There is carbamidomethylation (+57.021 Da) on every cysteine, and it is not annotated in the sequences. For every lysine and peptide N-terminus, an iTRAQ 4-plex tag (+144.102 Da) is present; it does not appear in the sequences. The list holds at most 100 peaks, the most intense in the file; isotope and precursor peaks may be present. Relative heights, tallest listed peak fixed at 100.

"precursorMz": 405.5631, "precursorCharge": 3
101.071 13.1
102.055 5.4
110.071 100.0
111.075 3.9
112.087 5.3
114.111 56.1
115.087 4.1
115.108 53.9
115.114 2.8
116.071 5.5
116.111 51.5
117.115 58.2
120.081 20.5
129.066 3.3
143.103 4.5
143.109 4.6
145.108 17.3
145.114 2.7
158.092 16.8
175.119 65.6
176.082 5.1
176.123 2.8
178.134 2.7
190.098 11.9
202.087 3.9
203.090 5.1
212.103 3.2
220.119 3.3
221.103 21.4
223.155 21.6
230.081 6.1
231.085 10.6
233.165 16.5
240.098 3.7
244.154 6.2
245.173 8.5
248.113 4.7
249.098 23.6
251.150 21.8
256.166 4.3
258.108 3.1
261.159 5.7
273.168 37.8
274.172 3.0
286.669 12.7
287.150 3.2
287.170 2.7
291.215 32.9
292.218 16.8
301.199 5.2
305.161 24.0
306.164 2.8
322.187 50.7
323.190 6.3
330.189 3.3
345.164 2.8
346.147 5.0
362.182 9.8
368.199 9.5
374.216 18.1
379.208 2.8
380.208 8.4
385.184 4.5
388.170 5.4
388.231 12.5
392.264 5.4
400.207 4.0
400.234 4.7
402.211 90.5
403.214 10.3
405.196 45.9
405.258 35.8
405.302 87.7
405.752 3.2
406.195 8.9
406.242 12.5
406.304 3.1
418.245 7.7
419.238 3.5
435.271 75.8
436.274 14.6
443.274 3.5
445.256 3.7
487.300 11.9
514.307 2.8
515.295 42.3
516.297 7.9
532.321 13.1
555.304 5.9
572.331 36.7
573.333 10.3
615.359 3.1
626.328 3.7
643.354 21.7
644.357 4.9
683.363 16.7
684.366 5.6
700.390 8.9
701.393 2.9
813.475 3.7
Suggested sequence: QEIQHLFR 99%
Modified residues: only the fixed ones
Formula: C52[13C]3H87N16[15N]O14
Monoisotopic mass: 1213.6689 Da
Explained intensity: 69%
Cleavages seen: 7 of 7
Organism: Mus musculus
Measured neutral mass: 1213.667 Da
Order taken from the database: none
Annotation: 101.07 = Q immonium; 102.06 = E immonium; 110.07 = H immonium; 111.08 = H immonium iso1; 112.09 = R-17 immonium; 114.11 = reporter ion; 115.11 = reporter ion; 115.11 = reporter ion; 116.11 = reporter ion; 117.12 = reporter ion; 120.08 = F immonium; 145.11 = intact tag; 158.09 = y1-17; 175.12 = y1; 176.12 = y1 iso1; 223.16 = HL-28 internal; 233.17 = LF-28 internal; 245.17 = a1; 251.15 = HL internal; 261.16 = LF internal; 273.17 = b1; 274.17 = b1 iso1; 286.67 = y4(2+); 287.17 = y4(2+) iso1; 305.16 = y2-17; 306.16 = y2-17 iso1; 322.19 = y2; 323.19 = y2 iso1; 374.22 = a2; 379.21 = IQH internal; 385.18 = b2-17; 402.21 = b2; 403.21 = b2 iso1; 418.25 = y3-17; 435.27 = y3; 436.27 = y3 iso1; 487.30 = a3; 515.30 = b3; 516.30 = b3 iso1; 555.30 = y4-17; 572.33 = y4; 573.33 = y4 iso1; 615.36 = a4; 626.33 = b4-17; 643.35 = b4; 644.36 = b4 iso1; 683.36 = y5-17; 684.37 = y5-17 iso1; 700.39 = y5; 701.39 = y5 iso1; 813.48 = y6

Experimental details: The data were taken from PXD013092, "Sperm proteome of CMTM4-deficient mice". The specimen is from Mus musculus. Sample conditions: material: sperm; itraq mix: Cmtm4 knockout and wild type. The protein sample was treated with trypsin for digestion. Run on Q Exactive.